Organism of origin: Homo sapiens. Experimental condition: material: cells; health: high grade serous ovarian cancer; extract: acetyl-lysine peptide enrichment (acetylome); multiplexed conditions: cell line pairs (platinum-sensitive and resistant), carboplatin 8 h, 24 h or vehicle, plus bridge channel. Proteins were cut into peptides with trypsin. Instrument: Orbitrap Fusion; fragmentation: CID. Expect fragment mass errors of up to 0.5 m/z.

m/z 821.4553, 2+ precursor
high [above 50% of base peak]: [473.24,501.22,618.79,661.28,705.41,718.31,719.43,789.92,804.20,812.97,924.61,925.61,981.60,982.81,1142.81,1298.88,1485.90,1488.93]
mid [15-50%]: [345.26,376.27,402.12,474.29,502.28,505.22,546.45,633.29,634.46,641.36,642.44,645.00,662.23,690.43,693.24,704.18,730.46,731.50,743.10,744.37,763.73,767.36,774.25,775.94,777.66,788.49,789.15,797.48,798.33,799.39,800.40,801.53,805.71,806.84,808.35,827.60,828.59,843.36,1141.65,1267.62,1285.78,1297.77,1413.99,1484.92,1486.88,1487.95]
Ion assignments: 376.27 y_1 +K(+229.16), 546.45 y_2 +K(+42.01), 730.46 y_4 +PS, 827.60 y_5 +P, 924.61 y_6 +P, 981.60 y_7 +G, 1141.65 y_8 +C(+57.02), 1297.77 y_10 +GV, 345.26 b_1 +(+229.16)-D, 402.12 b_2 +G, 501.22 b_3 +V, 661.28 b_4 +C(+57.02), 718.31 b_5 +G, 473.24 a_3, 633.29 y_3 or a_4, 731.50 y_4 iso1
Matches:
1. (+229.16)-DGVC(+57.02)GPPPSK(+42.01)K(+229.16) - confident, 99%
Elemental formula: C66[13C]8H122N16[15N]2O21S | Theoretical neutral mass: 1640.8962 Da | Intensity explained: 31% | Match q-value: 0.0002 | Precursor neutral mass: 1640.896 Da | Stretches of unproven order: P8-S9